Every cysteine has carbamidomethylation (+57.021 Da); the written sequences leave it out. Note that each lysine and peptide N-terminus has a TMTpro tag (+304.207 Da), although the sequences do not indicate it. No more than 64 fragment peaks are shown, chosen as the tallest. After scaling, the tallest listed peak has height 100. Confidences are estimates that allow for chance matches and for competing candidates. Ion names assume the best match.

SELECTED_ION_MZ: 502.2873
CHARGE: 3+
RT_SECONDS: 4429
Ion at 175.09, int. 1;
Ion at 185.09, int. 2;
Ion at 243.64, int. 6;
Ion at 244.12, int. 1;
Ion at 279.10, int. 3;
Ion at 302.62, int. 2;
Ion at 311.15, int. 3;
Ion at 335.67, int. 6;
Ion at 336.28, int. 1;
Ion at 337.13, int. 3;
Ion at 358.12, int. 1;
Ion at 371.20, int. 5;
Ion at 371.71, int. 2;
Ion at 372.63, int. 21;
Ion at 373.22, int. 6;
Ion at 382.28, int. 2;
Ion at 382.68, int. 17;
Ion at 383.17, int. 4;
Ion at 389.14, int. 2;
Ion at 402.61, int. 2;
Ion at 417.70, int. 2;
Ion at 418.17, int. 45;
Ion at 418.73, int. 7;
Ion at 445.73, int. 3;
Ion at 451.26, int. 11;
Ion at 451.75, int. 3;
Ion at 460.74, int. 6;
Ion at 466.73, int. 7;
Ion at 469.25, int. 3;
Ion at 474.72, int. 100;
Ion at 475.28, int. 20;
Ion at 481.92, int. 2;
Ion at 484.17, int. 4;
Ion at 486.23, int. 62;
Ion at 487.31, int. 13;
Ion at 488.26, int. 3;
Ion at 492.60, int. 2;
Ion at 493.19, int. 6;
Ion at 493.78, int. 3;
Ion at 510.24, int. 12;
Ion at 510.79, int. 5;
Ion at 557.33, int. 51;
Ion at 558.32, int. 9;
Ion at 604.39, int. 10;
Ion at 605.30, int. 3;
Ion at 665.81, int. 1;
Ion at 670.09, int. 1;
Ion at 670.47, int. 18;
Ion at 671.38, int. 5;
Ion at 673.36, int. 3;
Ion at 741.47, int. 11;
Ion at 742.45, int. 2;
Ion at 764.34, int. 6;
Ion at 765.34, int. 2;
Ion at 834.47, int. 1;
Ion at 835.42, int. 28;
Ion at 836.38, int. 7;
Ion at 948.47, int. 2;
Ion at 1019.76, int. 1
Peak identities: y4^2+ (243.64), y5^2+ (279.10), y6^2+ (335.67), b4^2+ (382.68), b5^2+ (418.17), y8^2+ (451.26), y4-17 (469.25), b6^2+ (474.72), y4 (486.23), y4 isotope (487.31), b7^2+ (510.24), y5 (557.33), y5 isotope (558.32), b3 (604.39), b3 isotope (605.30), y6 (670.47), y6 isotope (671.38), y7 (741.47), y7 isotope (742.45), b4 (764.34), b4 isotope (765.34), b5 (835.42), b5 isotope (836.38), b6 (948.47)
Sequence: EGLCAIAPLTR 0.99
Modifications: only the fixed ones
Chemical formula: C59[13C]7H114N16[15N]2O19S
Calculated monoisotopic mass: 1503.8404 Da
Bond coverage: 5 of 10
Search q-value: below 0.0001
Source protein: Polyketide chain length factor (KY5_6668c, A0A291QJK1)
Location: 29-39
Observed mass: 1503.840 Da
Order not shown by the fragments: E1-L3, P8-R11

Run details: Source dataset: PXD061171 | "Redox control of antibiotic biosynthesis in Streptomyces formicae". Sampled organism(s): Streptomyces formicae. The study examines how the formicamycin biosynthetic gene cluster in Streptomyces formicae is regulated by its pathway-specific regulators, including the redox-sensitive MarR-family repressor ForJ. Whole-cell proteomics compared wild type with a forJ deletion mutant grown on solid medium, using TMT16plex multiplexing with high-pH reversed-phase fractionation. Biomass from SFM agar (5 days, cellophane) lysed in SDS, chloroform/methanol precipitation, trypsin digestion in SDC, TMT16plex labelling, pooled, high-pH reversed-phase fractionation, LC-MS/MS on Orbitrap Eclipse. Conditions of this sample: material: whole-cell biomass; medium: SFM agar; time: 5 days growth. The protease used was trypsin. Instrument: Orbitrap Eclipse; fragmentation: CID. The fragment scans are low resolution (about ±0.5 m/z).